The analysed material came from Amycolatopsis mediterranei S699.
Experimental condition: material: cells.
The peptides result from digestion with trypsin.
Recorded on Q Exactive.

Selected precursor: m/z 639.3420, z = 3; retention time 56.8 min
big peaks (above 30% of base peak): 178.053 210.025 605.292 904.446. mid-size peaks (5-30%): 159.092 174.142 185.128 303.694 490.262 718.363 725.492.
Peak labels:
m/z 490.26: y4
m/z 605.29: y5 +D
m/z 718.36: y6 +L
m/z 904.45: y7 +W
m/z 185.13: b2 +LA
m/z 159.09: immonium W
Candidate peptides:
#1 LAALSEAGVSIWLDDLSR | 0.90
Modifications: none; Calculated monoisotopic mass: 1915.0051 Da; Precursor error: -0.5 ppm; Matched intensity: 48%; Protein match: Transaldolase (tal, A0A9R0NVB3); Taxon: Amycolatopsis mediterranei; Neutral mass: 1915.004 Da